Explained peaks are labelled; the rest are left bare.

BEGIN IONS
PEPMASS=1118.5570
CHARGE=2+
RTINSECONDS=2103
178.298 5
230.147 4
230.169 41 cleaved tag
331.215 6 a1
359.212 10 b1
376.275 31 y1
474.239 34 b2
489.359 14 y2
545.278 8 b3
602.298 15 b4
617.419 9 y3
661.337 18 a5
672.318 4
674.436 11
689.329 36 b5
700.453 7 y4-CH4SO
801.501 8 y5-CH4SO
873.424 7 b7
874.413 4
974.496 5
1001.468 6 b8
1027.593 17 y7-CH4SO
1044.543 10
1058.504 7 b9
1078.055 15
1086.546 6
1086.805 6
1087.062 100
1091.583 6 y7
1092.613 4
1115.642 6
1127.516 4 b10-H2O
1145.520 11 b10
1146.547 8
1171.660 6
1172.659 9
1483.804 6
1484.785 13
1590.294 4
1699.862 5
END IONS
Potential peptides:
#1 (+229.16)-EDAGSPSQGSPETM(+15.99)QLK(+229.16)	0.99
Share of listed intensity explained: 56%
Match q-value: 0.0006
Organism: Mus musculus
Observed mass: 2235.099 Da

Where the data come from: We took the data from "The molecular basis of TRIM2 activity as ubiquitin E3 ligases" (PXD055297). The study's record names Homo sapiens and Mus musculus. The sample: method: TMT isobaric labelling, high pH reversed-phase fractionation, nanoLC-MS/MS DDA; fraction: fraction 7. The protease here was trypsin. Fragmentation technique: HCD.